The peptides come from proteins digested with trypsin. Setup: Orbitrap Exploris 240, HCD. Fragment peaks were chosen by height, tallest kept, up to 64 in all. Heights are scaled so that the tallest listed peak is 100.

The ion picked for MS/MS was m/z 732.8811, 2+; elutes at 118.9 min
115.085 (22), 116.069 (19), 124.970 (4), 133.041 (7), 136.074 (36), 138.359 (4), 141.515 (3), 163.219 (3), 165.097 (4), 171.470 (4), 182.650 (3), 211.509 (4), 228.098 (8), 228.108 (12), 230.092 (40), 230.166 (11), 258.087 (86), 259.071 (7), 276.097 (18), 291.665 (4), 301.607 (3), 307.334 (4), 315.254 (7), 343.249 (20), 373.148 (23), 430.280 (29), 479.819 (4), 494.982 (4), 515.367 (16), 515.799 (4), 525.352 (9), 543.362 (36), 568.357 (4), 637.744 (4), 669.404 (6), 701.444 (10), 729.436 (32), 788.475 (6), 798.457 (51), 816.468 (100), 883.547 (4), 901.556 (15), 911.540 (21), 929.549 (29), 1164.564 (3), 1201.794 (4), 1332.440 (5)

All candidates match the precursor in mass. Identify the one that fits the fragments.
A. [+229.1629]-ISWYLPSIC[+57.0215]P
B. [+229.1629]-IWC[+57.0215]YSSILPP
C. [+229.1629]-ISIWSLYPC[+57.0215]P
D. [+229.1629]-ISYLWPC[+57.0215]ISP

Choice C, [+229.1629]-ISIWSLYPC[+57.0215]P. Matching the b and y ions to the spectrum gives 4 for A, 2 for B, 9 for C and 3 for D.

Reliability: 99%
Explained peaks:
- 816.468: b_5
- 258.087: y_2-H2O
- 798.457: b_5-H2O
- 543.362: b_3
- 136.074: Y immonium
- 729.436: b_4
- 430.280: b_2
- 929.549: b_6
- 373.148: y_3
- 911.540: b_6-H2O
- 343.249: b_1
- 116.069: y_1
- 276.097: y_2
- 515.367: a_3
- 901.556: a_6
- 230.166: whole tag
- 701.444: a_4
- 525.352: b_3-H2O
- 315.254: a_1
- 133.041: C(cam) immonium
- 788.475: a_5